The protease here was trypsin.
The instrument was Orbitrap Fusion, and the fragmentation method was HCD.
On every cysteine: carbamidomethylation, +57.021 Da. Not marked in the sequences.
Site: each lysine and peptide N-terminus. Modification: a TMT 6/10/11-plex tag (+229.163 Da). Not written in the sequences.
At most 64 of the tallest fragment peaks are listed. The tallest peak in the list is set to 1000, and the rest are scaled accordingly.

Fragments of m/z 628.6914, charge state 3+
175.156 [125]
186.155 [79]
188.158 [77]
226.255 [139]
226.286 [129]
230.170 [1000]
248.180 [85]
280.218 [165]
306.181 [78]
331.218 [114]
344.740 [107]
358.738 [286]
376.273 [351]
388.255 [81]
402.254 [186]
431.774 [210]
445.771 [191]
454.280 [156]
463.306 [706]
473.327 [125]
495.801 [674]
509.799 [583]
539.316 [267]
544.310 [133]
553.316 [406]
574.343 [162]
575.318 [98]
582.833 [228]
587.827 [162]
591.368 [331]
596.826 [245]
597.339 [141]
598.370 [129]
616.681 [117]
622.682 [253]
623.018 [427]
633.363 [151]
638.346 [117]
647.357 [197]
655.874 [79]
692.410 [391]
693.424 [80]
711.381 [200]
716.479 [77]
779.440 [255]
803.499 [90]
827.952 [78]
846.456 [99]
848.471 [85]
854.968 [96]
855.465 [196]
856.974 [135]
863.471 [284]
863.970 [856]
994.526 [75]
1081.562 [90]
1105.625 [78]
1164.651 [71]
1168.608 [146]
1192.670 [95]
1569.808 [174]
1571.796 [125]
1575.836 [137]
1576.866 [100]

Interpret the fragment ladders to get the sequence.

Given a precursor m/z of 628.6914 and a charge of 3+, the neutral mass equals 1883.052 Da.

Reading the y ions from the C-terminus, with water plus a proton (19.018) as the start:
y1 376.273: +357.255 = K(+229.16)
y2 463.306: +87.033 = S
y3 591.368: +128.062 = Q
y4 692.410: +101.042 = T
y5 779.440: +87.030 = S
y7 994.526: +215.086 = tentatively N + T, or Q + S, order unknown
y8 1081.562: +87.036 = S
y9 1168.608: +87.046 = S
Subtract the last y ion from the whole peptide (MH+): 715.45 = tentatively E + K(+229.16), after taking off the terminal +229.16, order unknown

b fragments, read from the N-terminus, starting with one proton (1.007):
b2 716.479: +715.472 = tentatively E + K(+229.16), after taking off the terminal +229.16, order unknown
b3 803.499: +87.020 = S
b? 1105.625: +302.126 = a gap, not read here
b? 1192.670: +87.045 = S

That gives <715.472>SS<215.086>STQSK; these steps do not settle the rest.

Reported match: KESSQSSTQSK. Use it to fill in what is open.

The gap of 715.472 is [+229.1629]-K[+229.1629]E, calculated 715.463.
The gap of 215.086 is QS, calculated 215.091.
The peptide's calculated mass is 1883.057 Da.

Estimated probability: 99%
Fragment assignments: 376.273 [y1]; 463.306 [y2]; 591.368 [y3]; 692.410 [y4]; 779.440 [y5]; 994.526 [y7]; 1081.562 [y8]; 1168.608 [y9]; 716.479 [b2]; 358.738 [b2++]; 803.499 [b3]; 402.254 [b3++]; 445.771 [b4++]; 509.799 [b5++]; 1105.625 [b6]; 553.316 [b6++]; 1192.670 [b7]; 596.826 [b7++]; 647.357 [b8++]; 711.381 [b9++]; 574.343 [y3-NH3]; 848.471 [y6-H2O]; 544.310 [b6-H2O++]; 587.827 [b7-H2O++]; 638.346 [b8-H2O++]; 622.682 [precursor-H2O+++]; 623.018 [precursor-NH3+++]; 230.170 [intact tag]